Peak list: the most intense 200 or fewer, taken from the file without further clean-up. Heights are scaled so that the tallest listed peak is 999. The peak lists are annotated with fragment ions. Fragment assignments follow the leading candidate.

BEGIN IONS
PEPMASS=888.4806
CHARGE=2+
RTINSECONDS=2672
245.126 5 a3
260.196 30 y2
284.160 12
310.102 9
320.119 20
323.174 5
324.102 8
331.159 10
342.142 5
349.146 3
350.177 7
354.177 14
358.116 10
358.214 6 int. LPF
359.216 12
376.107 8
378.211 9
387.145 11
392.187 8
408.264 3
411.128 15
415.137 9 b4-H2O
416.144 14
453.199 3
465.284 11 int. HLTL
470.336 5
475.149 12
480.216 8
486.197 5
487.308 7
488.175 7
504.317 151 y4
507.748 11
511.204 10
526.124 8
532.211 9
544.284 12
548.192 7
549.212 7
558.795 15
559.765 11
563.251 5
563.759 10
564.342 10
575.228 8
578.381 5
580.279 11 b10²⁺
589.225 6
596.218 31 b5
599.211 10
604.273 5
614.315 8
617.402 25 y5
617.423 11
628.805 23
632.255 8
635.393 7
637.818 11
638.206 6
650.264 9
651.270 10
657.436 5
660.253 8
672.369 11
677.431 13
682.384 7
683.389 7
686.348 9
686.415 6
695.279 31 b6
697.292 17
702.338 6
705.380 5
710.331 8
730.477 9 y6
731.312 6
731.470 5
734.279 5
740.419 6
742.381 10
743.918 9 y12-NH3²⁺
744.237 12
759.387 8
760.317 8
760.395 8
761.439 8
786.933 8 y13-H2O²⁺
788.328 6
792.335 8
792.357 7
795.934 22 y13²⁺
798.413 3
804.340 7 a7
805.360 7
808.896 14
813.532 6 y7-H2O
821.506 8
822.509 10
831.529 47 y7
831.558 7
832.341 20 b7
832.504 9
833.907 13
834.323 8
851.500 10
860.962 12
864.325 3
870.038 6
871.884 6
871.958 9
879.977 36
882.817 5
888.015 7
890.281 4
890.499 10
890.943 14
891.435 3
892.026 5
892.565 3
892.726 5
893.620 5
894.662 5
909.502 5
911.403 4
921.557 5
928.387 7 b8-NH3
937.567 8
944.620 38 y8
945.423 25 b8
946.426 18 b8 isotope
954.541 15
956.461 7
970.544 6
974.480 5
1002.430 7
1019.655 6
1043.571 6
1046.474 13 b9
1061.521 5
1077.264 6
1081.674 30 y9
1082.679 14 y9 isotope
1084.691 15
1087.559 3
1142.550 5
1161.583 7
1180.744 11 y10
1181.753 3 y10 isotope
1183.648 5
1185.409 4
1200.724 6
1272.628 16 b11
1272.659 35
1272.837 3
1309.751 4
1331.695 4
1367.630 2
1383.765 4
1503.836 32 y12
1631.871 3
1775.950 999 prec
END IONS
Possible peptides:
1. GQSC[Carbamidomethyl]YVHLTLLPFIK (prob. 0.99)
Calculated monoisotopic mass: 1774.9440 Da; Backbone bonds with an ion: 10 of 14; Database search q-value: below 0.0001; From protein: CTP synthase (pyrG, B8GW64); Protein's organism: Caulobacter vibrioides; Observed mass: 1774.947 Da; Residues whose order the peaks leave open: G1-Q2, C4-Y5, P12-F13, I14-K15

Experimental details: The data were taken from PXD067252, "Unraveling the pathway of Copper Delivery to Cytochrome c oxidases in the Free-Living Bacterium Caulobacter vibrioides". Taxonomy: Caulobacter vibrioides NA1000. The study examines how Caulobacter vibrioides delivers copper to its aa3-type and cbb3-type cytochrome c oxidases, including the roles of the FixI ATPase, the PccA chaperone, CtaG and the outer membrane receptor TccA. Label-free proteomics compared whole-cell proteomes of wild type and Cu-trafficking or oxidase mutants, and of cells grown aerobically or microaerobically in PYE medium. Sample details: strain: NA1000; material: whole cells. The digestion used trypsin. MS instrument: timsTOF Pro.